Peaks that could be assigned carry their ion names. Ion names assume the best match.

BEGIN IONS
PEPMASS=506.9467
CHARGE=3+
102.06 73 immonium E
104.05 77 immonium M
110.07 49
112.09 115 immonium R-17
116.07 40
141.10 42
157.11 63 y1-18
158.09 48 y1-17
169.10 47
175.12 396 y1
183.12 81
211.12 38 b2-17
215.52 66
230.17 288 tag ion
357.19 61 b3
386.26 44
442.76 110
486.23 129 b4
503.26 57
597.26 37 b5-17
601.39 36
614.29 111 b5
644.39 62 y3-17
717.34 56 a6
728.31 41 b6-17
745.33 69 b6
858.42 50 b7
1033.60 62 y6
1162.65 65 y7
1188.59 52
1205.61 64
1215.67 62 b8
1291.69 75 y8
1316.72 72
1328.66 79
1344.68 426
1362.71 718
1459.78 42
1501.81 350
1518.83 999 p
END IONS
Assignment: RAEEQMLK[+229.1629]ER, almost certain, 99%
Molecular formula: C60[13C]4H112N19[15N]O20S
Monoisotopic mass: 1517.8187 Da
Cleavages seen: 8 of 9
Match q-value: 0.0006
Protein: Eukaryotic translation initiation factor 3 subunit A (EIF3A, Q14152)
Protein positions: 817-826
Protein's organism: Homo sapiens
Precursor neutral mass: 1517.818 Da
Order taken from the database: R1-A2

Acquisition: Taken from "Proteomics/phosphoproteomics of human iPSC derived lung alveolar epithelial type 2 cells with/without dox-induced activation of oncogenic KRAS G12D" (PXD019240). This one is from Homo sapiens. Conditions of this sample: strain: iPSC line with NKX2-1 GFP and SFTPC tdTomato reporters; material: iPSC-derived alveolar epithelial type 2 cells; genotype: doxycycline-inducible KRAS G12D in AAVS1; extract: whole proteome; tmt mix: doxycycline vs vehicle. The proteins had been digested by trypsin. Acquired on Q Exactive HF-X. The software merged each recognised isotope cluster into one peak at charge 1.